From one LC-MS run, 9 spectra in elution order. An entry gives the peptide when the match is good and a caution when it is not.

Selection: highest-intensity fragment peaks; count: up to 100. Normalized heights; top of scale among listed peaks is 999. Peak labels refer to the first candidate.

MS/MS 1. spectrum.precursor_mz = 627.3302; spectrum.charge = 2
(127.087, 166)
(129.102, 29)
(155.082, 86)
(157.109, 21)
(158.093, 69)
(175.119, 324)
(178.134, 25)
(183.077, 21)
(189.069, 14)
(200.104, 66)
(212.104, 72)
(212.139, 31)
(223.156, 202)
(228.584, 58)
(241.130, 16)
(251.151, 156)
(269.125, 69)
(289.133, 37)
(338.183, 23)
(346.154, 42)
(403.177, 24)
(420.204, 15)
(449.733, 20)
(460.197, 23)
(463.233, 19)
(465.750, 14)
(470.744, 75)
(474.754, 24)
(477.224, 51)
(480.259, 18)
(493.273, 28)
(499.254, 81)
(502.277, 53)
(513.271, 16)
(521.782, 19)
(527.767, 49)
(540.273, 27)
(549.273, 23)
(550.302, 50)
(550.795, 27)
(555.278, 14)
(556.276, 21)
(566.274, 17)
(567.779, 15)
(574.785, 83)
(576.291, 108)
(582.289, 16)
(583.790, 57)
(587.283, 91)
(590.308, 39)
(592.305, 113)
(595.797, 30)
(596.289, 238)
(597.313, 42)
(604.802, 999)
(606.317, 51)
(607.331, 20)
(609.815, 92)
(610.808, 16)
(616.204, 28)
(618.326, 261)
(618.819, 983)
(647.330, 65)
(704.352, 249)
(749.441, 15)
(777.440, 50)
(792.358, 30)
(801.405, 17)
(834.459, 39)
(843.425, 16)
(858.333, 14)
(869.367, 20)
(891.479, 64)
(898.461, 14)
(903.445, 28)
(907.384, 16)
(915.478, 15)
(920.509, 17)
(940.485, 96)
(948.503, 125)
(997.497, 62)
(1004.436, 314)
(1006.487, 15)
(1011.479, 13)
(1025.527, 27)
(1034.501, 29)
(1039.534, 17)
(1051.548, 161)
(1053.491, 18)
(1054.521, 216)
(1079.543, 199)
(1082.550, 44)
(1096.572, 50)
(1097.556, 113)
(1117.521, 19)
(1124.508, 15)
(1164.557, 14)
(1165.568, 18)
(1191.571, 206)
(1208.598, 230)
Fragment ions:
m/z 175.12: y1 +R
m/z 420.20: y4 +GGM
m/z 477.22: y5 +G
m/z 590.31: y6 +L
m/z 647.33: y7 +G
m/z 704.35: y8 +G
m/z 493.27: y10²⁺ +PR[Dimethyl]
m/z 521.78: y11²⁺ +G
m/z 155.08: b2 +GP
m/z 212.10: b3 +G
m/z 269.13: b4 +G
m/z 607.33: b7 +PR[Dimethyl]G
m/z 777.44: b9 +GL
m/z 834.46: b10 +G
m/z 891.48: b11 +G
m/z 948.50: b12 +G
m/z 474.75: b12²⁺
m/z 1079.54: b13 +M
m/z 540.27: b13²⁺
m/z 157.11: y1-H2O
m/z 158.09: y1-NH3
m/z 289.13: y2-NH3
m/z 346.15: y3-NH3
m/z 403.18: y4-NH3
m/z 460.20: y5-NH3
m/z 1025.53: y11-NH3
m/z 513.27: y11-NH3²⁺
m/z 1082.55: y12-NH3
m/z 465.75: b12-H2O²⁺
m/z 127.09: a2
m/z 241.13: a4
m/z 749.44: a9
m/z 920.51: a12
m/z 1051.55: a13
m/z 618.33: precursor-H2O²⁺
m/z 618.82: precursor-NH3²⁺
m/z 189.07: internal GM
Hits:
  GPGGPR[Dimethyl]GGLGGGMR (confidence 75%)

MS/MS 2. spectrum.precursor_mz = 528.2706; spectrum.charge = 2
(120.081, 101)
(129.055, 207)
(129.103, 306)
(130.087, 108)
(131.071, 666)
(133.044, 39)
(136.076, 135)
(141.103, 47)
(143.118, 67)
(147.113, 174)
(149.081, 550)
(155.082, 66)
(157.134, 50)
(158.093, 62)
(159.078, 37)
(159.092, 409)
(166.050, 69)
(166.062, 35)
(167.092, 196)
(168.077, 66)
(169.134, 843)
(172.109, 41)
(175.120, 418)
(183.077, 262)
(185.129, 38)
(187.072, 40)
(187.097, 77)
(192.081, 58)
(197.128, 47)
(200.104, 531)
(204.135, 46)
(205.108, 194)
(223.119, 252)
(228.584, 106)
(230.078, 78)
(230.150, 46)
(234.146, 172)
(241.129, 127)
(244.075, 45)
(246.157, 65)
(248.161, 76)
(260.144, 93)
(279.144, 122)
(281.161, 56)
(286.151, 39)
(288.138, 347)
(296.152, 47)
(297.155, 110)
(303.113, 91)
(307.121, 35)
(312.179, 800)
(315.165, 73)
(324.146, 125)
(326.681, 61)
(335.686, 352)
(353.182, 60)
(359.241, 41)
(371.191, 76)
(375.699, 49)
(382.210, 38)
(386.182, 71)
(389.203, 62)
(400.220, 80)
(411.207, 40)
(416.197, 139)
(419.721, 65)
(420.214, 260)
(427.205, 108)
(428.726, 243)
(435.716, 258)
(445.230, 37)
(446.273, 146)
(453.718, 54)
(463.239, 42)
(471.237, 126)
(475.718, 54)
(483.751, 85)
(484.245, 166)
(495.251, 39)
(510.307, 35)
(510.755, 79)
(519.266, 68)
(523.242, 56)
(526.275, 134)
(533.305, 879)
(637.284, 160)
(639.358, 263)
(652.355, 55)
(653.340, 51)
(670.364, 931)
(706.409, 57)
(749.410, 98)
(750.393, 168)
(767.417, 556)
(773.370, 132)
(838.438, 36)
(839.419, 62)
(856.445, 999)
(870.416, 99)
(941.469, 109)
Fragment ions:
m/z 175.12: y1 +R
m/z 246.16: y2 +A
m/z 359.24: y3 +L
m/z 446.27: y4 +S
m/z 533.31: y5 +S
m/z 670.36: y6 +H
m/z 335.69: y6²⁺
m/z 856.45: y7 +W
m/z 428.73: y7²⁺
m/z 200.10: b2 +AQ
m/z 386.18: b3 +W
m/z 523.24: b4 +H
m/z 158.09: y1-NH3
m/z 652.36: y6-H2O
m/z 653.34: y6-NH3
m/z 326.68: y6-H2O²⁺
m/z 838.44: y7-H2O
m/z 839.42: y7-NH3
m/z 419.72: y7-H2O²⁺
m/z 420.21: y7-NH3²⁺
m/z 483.75: y8-H2O²⁺
m/z 484.25: y8-NH3²⁺
m/z 183.08: b2-NH3
m/z 172.11: a2
m/z 495.25: a4
m/z 519.27: precursor-H2O²⁺
m/z 159.09: immonium W
Hits:
  AQWHSSLAR (confidence 99%)
Modifications: none; Mass error: -4.0 ppm; Taxon: Homo sapiens; Specificity: one end was not made by the enzyme

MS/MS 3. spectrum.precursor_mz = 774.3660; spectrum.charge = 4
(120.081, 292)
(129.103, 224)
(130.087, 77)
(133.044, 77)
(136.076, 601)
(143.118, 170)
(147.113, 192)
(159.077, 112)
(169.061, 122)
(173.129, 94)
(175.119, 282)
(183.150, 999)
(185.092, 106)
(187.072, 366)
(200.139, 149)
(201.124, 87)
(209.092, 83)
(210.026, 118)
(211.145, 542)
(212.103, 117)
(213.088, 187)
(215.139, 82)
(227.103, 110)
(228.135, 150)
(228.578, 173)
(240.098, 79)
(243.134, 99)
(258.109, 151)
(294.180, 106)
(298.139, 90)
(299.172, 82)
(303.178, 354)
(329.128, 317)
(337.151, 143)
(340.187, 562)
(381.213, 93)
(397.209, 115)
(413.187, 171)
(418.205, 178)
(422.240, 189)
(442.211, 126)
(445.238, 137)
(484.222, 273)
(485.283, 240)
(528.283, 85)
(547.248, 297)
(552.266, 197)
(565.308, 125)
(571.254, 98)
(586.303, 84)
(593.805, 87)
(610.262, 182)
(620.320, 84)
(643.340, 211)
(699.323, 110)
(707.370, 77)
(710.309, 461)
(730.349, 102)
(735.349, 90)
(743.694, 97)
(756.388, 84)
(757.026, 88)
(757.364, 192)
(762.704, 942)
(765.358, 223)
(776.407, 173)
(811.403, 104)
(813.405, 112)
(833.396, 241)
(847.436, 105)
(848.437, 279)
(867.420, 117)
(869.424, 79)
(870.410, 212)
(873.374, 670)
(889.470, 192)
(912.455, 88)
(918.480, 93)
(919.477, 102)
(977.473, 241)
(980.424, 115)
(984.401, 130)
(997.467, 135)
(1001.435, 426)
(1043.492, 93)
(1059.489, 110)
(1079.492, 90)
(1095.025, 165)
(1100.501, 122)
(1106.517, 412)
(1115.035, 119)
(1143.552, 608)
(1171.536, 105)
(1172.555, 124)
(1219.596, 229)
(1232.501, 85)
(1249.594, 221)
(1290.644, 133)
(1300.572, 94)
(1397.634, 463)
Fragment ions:
m/z 175.12: y1 +R
m/z 303.18: y3 +GA
m/z 418.21: y4 +D
m/z 547.25: y5 +E
m/z 710.31: y6 +Y
m/z 873.37: y7 +Y
m/z 1001.44: y8 +Q
m/z 1100.50: y9 +V
m/z 1171.54: y10 +A
m/z 1300.57: y11 +E
m/z 1397.63: y12 +P
m/z 699.32: y12²⁺
m/z 1095.03: y18²⁺
m/z 730.35: y18³⁺
m/z 1143.55: y19²⁺ +P
m/z 762.70: y19³⁺
m/z 1249.59: y21²⁺ +PD
m/z 833.40: y21³⁺
m/z 187.07: b2 +EG
m/z 258.11: b3 +A
m/z 984.40: y8-NH3
m/z 169.06: b2-H2O
m/z 240.10: b3-H2O
m/z 337.15: b4-H2O
m/z 159.08: a2
m/z 294.18: internal PPV
m/z 298.14: internal PEA
m/z 299.17: internal AVQ
m/z 340.19: internal PIE
m/z 381.21: internal PPVS
m/z 397.21: internal PEAV
m/z 552.27: internal PIEPD
m/z 136.08: immonium Y
Hits:
  EGAPIEPDPPVSH[Carbamidomethyl]WKPEAVQYYEDGAR (confidence 65%)

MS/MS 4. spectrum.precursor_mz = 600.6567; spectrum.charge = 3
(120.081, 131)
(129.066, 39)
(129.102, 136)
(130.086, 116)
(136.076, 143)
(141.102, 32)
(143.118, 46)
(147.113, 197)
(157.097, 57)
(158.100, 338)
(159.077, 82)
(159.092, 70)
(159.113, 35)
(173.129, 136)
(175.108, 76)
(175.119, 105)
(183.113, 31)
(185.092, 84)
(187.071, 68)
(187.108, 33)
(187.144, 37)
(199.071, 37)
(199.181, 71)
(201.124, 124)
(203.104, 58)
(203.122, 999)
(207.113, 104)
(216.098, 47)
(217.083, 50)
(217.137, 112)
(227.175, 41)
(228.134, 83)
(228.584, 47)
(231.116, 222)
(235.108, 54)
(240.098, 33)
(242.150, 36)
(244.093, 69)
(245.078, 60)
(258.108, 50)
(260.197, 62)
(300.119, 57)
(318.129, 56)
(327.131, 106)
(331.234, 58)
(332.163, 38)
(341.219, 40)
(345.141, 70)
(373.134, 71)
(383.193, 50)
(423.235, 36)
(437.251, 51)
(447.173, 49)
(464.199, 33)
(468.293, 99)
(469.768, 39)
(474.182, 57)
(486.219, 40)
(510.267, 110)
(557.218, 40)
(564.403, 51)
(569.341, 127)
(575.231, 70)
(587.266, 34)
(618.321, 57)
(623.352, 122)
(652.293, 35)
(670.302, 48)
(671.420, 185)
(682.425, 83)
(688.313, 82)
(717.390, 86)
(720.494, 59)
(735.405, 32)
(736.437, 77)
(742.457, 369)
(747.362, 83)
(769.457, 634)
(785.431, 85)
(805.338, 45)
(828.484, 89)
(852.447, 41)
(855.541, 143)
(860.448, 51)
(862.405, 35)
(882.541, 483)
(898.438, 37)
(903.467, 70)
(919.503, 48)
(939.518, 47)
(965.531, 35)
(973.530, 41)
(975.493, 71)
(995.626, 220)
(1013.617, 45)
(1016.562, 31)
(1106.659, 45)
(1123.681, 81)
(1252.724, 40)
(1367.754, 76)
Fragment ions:
m/z 147.11: y1 +K
m/z 260.20: y2 +I
m/z 331.23: y3 +A
m/z 468.29: y4 +H
m/z 569.34: y5 +T
m/z 682.43: y6 +L
m/z 769.46: y7 +S
m/z 882.54: y8 +I
m/z 995.63: y9 +L
m/z 1123.68: y10 +Q
m/z 1252.72: y11 +E
m/z 1367.75: y12 +D
m/z 785.43: y14²⁺ +TT
m/z 231.12: b2 +MV
m/z 332.16: b3 +T
m/z 805.34: b7
m/z 129.10: y1-H2O
m/z 130.09: y1-NH3
m/z 1106.66: y10-NH3
m/z 203.12: a2
m/z 300.12: internal TTD-H2O
m/z 318.13: internal TTD
m/z 373.13: internal DEQ
m/z 423.24: internal LTHA
m/z 447.17: internal TTDE
m/z 474.18: internal TDEQ
m/z 486.22: internal DEQL
Hits:
  MVTTDEQLISLTHAIK (confidence 99%)
Modifications: none; Mass error: -0.9 ppm; Taxon: Homo sapiens; Specificity: one end was not made by the enzyme

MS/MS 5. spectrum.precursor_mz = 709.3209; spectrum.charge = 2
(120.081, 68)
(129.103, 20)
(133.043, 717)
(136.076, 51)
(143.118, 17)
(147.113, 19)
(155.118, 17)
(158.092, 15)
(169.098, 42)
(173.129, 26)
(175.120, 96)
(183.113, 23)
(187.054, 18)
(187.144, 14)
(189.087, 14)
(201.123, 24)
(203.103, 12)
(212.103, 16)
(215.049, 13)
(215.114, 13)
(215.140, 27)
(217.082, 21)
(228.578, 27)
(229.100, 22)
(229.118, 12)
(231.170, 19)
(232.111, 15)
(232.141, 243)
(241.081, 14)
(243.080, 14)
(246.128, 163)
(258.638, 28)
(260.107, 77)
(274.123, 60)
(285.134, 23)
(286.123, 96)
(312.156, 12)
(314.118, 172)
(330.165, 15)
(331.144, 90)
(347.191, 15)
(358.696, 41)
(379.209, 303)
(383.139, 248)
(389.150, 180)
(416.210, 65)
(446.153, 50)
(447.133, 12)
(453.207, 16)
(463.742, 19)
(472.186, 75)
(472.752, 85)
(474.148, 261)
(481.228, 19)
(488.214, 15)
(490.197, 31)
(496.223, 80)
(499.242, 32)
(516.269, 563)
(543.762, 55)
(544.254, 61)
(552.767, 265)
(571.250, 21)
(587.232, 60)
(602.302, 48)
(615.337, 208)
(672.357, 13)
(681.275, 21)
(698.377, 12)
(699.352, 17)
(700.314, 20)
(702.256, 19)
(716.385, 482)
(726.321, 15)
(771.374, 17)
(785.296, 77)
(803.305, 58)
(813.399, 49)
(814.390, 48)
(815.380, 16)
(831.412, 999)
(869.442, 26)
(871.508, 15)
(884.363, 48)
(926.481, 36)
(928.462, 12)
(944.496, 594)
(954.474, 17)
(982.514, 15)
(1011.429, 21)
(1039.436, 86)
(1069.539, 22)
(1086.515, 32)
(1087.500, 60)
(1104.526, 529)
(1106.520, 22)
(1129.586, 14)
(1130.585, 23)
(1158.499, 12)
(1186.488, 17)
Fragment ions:
m/z 175.12: y1 +R
m/z 232.14: y2 +G
m/z 379.21: y3 +F
m/z 516.27: y4 +H
m/z 615.34: y5 +V
m/z 716.39: y6 +T
m/z 358.70: y6²⁺
m/z 831.41: y7 +D
m/z 416.21: y7²⁺
m/z 944.50: y8 +L
m/z 472.75: y8²⁺
m/z 1104.53: y9 +C[Carbamidomethyl]
m/z 552.77: y9²⁺
m/z 602.30: y10²⁺ +V
m/z 215.05: b2 +C[Pyro-carbamidomethyl]A
m/z 314.12: b3 +V
m/z 474.15: b4 +C[Carbamidomethyl]
m/z 587.23: b5 +L
m/z 702.26: b6 +D
m/z 803.31: b7 +T
m/z 1039.44: b9 +VH
m/z 158.09: y1-NH3
m/z 215.11: y2-NH3
m/z 499.24: y4-NH3
m/z 698.38: y6-H2O
m/z 699.35: y6-NH3
m/z 813.40: y7-H2O
m/z 814.39: y7-NH3
m/z 926.48: y8-H2O
m/z 463.74: y8-H2O²⁺
m/z 1086.52: y9-H2O
m/z 1087.50: y9-NH3
m/z 543.76: y9-H2O²⁺
m/z 544.25: y9-NH3²⁺
m/z 785.30: b7-H2O
m/z 884.36: b8-H2O
m/z 187.05: a2
m/z 286.12: a3
m/z 446.15: a4
m/z 700.31: precursor-H2O²⁺
m/z 173.13: internal TV-CO
m/z 183.11: internal TV-H2O
m/z 189.09: internal DT-CO
m/z 201.12: internal TV
m/z 217.08: internal DT
m/z 229.12: internal LD
m/z 232.11: internal VC[Carbamidomethyl]-CO
m/z 246.13: internal C[Carbamidomethyl]L-CO
m/z 260.11: internal VC[Carbamidomethyl]
m/z 274.12: internal C[Carbamidomethyl]L
m/z 285.13: internal HF
m/z 312.16: internal LDT-H2O
m/z 330.17: internal LDT
m/z 331.14: internal AVC[Carbamidomethyl]
m/z 389.15: internal C[Carbamidomethyl]LD
m/z 453.21: internal DTVH
m/z 488.21: internal VC[Carbamidomethyl]LD
m/z 490.20: internal C[Carbamidomethyl]LDT
m/z 120.08: immonium F
m/z 133.04: immonium C(cam)
Hits:
  C[Pyro-carbamidomethyl]AVC[Carbamidomethyl]LDTVHFGR (confidence 75%)

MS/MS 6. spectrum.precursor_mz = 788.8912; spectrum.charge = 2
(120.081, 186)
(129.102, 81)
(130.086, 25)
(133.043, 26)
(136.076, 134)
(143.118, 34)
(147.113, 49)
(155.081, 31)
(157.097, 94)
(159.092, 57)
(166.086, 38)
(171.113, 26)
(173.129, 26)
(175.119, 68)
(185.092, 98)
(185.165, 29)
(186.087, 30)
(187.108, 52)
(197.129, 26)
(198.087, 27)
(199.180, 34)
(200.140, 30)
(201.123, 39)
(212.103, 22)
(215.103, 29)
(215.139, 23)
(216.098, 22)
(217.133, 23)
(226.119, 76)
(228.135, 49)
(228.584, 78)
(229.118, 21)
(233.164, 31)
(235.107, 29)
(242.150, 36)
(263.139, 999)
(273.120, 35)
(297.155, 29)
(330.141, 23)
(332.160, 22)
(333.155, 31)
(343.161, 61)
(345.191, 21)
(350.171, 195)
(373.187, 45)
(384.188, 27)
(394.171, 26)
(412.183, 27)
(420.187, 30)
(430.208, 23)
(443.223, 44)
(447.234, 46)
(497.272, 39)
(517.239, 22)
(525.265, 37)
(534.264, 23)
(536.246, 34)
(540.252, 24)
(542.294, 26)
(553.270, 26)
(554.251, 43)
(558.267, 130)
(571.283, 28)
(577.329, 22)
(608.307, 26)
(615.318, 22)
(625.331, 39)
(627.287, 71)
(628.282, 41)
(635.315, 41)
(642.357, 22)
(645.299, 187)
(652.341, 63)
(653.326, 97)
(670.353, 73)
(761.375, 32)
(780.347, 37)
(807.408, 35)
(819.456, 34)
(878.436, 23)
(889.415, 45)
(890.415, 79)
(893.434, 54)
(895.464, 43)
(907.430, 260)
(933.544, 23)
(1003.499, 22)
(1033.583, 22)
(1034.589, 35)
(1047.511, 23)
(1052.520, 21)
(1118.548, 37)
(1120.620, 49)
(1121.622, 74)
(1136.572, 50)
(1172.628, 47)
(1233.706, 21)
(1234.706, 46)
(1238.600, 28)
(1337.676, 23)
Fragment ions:
m/z 166.09: y1 +F
m/z 263.14: y2 +P
m/z 350.17: y3 +S
m/z 907.43: y9
m/z 157.10: b2 +VG
m/z 542.29: b6
m/z 670.35: b8 +GA
m/z 895.46: b11 +PGA
m/z 332.16: y3-H2O
m/z 517.24: y5-H2O
m/z 889.42: y9-H2O
m/z 297.16: b4-H2O
m/z 412.18: b5-NH3
m/z 525.27: b6-NH3
m/z 652.34: b8-H2O
m/z 653.33: b8-NH3
m/z 878.44: b11-NH3
m/z 129.10: a2
m/z 642.36: a8
m/z 143.12: internal LG-CO
m/z 155.08: internal PG
m/z 171.11: internal LG
m/z 185.09: internal SP
m/z 186.09: internal GQ
m/z 198.09: internal TN-H2O
m/z 200.14: internal NL-CO
m/z 216.10: internal TN
m/z 226.12: internal GAP
m/z 228.14: internal NL
m/z 242.15: internal LGA
m/z 273.12: internal GTN
m/z 330.14: internal GGTN
m/z 333.16: internal FGQ
m/z 373.19: internal PGAF
m/z 420.19: internal FGQS
m/z 430.21: internal PGAFG
m/z 558.27: internal PGAFGQ
m/z 120.08: immonium F
Hits:
  VGGTNLGAPGAFGQSPF (confidence 90%)
Modifications: none; Mass error: -0.2 ppm; Taxon: Homo sapiens; Specificity: one end was not made by the enzyme

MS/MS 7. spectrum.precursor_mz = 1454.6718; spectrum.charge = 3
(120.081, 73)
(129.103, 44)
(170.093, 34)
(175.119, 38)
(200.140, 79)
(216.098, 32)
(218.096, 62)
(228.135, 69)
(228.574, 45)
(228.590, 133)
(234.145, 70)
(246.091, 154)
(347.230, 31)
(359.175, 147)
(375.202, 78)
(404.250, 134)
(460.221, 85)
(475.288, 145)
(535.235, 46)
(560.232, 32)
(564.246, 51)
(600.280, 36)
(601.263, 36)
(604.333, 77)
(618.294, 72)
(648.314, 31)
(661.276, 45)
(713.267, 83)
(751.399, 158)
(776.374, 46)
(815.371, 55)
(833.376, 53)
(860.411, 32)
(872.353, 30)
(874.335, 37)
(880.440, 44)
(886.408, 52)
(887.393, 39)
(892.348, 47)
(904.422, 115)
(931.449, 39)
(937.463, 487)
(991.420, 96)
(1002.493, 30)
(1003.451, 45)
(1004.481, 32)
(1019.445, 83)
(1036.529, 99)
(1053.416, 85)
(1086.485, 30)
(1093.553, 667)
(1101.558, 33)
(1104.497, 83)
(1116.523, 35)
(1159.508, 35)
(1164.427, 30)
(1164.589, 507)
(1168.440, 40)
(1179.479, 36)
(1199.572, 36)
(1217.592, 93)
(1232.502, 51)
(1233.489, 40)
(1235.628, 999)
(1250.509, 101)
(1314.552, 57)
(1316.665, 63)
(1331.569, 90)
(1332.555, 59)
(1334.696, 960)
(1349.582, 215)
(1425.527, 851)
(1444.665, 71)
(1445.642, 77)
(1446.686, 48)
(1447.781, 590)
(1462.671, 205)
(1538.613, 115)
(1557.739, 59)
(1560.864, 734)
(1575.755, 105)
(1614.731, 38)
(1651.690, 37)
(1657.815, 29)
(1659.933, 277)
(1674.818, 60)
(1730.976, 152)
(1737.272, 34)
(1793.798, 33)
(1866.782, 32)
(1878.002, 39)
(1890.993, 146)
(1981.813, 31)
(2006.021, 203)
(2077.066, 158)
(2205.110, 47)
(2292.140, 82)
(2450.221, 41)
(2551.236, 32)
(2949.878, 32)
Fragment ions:
m/z 175.12: y1 +R
m/z 564.25: y4 +EME
m/z 1053.42: y9
m/z 1168.44: y10 +D
m/z 1425.53: y12 +PC[Carbamidomethyl]
m/z 713.27: y12²⁺
m/z 1538.61: y13 +L
m/z 1651.69: y14 +L
m/z 1866.78: y16 +SQ
m/z 1981.81: y17 +D
m/z 991.42: y17²⁺
m/z 1104.50: y19²⁺ +IL
m/z 1737.27: y31²⁺
m/z 1793.80: y32²⁺ +L
m/z 228.14: b2 +NL
m/z 375.20: b3 +F
m/z 535.24: b4 +C[Carbamidomethyl]
m/z 648.31: b5 +L
m/z 776.37: b6 +Q
m/z 1004.48: b8 +LD
m/z 1446.69: b12
m/z 1557.74: b14-NH3
m/z 200.14: a2
m/z 120.08: immonium F
Hits:
  NLFC[Carbamidomethyl]LQLDEVN[Deamidated]VGAHEISNILDSQLLPC[Carbamidomethyl]DSSEADEMER (confidence 50%)
  NLFC[Carbamidomethyl]LQLDEVNVGAHEISNILDSQLLPC[Carbamidomethyl]DSSEADEMER selected as M+1 (confidence 30%)
  NLFC[Carbamidomethyl]LQLDEVNVGAHEISN[Deamidated]ILDSQLLPC[Carbamidomethyl]DSSEADEMER (confidence 10%)
The extra dalton could be deamidation or an isotope peak.
Taxon: Homo sapiens

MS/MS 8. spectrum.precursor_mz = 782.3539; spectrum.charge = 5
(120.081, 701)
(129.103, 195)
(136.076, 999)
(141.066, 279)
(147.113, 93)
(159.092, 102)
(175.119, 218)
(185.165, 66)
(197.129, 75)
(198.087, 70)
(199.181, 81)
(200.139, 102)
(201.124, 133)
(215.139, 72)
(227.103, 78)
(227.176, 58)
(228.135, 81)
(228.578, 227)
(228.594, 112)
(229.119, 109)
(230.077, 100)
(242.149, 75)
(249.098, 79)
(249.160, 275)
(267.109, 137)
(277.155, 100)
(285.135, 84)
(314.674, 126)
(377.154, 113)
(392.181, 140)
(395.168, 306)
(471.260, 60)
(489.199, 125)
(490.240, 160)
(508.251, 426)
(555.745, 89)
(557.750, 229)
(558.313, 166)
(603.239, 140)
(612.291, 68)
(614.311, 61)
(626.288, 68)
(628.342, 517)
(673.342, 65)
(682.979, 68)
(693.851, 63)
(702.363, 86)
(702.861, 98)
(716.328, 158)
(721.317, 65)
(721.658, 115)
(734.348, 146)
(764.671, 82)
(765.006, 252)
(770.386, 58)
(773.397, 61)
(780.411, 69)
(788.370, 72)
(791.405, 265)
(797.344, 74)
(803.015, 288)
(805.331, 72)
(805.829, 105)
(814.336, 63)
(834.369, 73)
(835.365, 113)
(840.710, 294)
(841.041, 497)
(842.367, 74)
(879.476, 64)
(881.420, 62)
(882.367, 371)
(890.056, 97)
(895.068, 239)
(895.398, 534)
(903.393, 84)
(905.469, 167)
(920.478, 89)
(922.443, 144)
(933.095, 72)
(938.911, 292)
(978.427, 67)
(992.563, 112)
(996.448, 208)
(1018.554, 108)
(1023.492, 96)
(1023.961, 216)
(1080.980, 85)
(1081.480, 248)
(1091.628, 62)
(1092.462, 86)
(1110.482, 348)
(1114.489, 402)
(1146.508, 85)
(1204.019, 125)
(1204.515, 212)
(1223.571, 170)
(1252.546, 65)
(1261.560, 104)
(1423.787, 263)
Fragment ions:
m/z 175.12: y1 +R
m/z 558.31: y4 +VHF
m/z 673.34: y5 +D
m/z 788.37: y6 +D
m/z 903.39: y7 +D
m/z 1114.49: y9 +PN
m/z 557.75: y9²⁺
m/z 882.37: y14²⁺
m/z 938.91: y15²⁺ +I
m/z 1023.96: y17²⁺ +GI
m/z 682.98: y17³⁺
m/z 1080.98: y18²⁺ +N
m/z 1146.51: y19²⁺ +M
m/z 764.67: y19³⁺
m/z 1204.02: y20²⁺ +D
m/z 803.02: y20³⁺
m/z 840.71: y21³⁺ +L
m/z 895.07: y22³⁺ +Y
m/z 267.11: b2 +EH
m/z 395.17: b3 +Q
m/z 198.09: b3²⁺
m/z 508.25: b4 +I
m/z 734.35: b6 +PE
m/z 881.42: b7 +F
m/z 996.45: b8 +D
m/z 1110.48: b9 +N
m/z 555.75: b9²⁺
m/z 1223.57: b10 +L
m/z 612.29: b10²⁺
m/z 805.33: y13-NH3²⁺
m/z 249.10: b2-H2O
m/z 377.15: b3-H2O
m/z 490.24: b4-H2O
m/z 978.43: b8-H2O
m/z 199.18: internal II-CO
m/z 200.14: internal NL-CO
m/z 201.12: internal LD-CO
m/z 227.10: internal PE
m/z 227.18: internal II
m/z 228.14: internal NL
m/z 229.12: internal LD
m/z 230.08: internal DN
m/z 242.15: internal QI
m/z 249.16: internal LY-CO
m/z 277.16: internal LY
m/z 285.14: internal HF
m/z 392.18: internal YLD
m/z 489.20: internal PEFD
m/z 603.24: internal PEFDN
m/z 716.33: internal PEFDNL
m/z 120.08: immonium F
m/z 136.08: immonium Y
m/z 765.01: y19³⁺+i
m/z 805.83: y13-NH3²⁺+i
m/z 841.04: y21³⁺+i
m/z 895.40: y22³⁺+i
m/z 1081.48: y18²⁺+i
m/z 1204.52: y20²⁺+i
Hits:
  EHQIPEFDNLYLDMNGIIHQC[Carbamidomethyl]SHPNDDDVHFR selected as M+2 (confidence 95%)
Modifications: carbamidomethylation on C21; Taxon: Homo sapiens

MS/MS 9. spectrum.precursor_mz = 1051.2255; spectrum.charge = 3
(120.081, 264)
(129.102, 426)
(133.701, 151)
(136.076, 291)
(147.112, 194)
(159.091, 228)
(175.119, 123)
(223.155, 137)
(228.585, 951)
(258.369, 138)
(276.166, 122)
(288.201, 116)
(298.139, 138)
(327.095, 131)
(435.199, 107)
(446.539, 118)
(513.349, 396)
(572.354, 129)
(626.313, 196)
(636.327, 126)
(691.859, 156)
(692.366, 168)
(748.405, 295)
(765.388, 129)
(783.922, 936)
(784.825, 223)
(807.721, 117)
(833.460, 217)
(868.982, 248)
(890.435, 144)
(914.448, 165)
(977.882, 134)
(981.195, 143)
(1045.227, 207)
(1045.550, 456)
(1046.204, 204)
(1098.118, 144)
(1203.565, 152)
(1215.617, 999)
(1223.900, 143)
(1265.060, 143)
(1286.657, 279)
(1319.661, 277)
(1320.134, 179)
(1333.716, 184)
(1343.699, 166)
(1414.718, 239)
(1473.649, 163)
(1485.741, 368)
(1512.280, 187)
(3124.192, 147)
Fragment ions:
m/z 175.12: y1 +R
m/z 276.17: y2 +T
m/z 1215.62: y11
m/z 1286.66: y12 +A
m/z 1414.72: y13 +Q
m/z 1485.74: y14 +A
m/z 1045.55: b10
m/z 691.86: b13²⁺ +HSL
m/z 748.41: b14²⁺ +L
m/z 783.92: b15²⁺ +A
m/z 833.46: b16²⁺ +V
m/z 868.98: b17²⁺ +A
m/z 626.31: b12-H2O²⁺
m/z 1045.23: precursor-NH3³⁺
m/z 298.14: internal APE
m/z 692.37: b13²⁺+i
Hits:
  ELAGLHHSLSHSLLAVAQAPEATVLEAETR selected as M+1 (confidence 90%)
Modifications: none; Taxon: Homo sapiens

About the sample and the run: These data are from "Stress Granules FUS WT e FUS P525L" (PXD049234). Species: Homo sapiens. The protease here was trypsin. Instrument: Orbitrap Exploris 480; fragmentation: HCD.